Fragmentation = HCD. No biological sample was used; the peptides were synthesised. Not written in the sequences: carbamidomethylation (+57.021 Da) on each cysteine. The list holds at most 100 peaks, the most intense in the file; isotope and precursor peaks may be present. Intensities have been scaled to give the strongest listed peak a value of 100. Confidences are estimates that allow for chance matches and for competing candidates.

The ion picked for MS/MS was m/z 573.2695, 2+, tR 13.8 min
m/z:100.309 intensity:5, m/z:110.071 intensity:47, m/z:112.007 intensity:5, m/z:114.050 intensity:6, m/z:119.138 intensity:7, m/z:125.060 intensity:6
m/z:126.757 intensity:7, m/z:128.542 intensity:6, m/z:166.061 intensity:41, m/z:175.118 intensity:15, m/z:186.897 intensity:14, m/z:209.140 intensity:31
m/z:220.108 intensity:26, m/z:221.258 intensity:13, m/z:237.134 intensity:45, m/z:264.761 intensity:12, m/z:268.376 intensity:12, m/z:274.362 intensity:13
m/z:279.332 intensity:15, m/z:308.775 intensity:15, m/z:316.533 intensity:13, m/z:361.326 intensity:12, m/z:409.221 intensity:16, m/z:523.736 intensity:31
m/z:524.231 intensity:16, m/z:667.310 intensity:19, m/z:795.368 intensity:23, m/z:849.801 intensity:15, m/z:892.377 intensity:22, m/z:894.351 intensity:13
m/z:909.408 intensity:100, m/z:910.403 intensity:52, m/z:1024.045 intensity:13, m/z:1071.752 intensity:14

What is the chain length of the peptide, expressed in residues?
The peptide has 9 residues.

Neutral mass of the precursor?
1144.524 Da, i.e. (m/z − 1.00728) × 2.

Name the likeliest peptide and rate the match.
VHNQEEYAR, 99%

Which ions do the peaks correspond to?
| m/z | ion |
|---|---|
| 110.071 | H immonium |
| 175.118 | y1 |
| 209.140 | a2 |
| 237.134 | b2 |
| 409.221 | y3 |
| 523.736 | y8^2 |
| 667.310 | y5 |
| 795.368 | y6 |
| 892.377 | y7-NH3 |
| 909.408 | y7 |
| 910.403 | y7+i |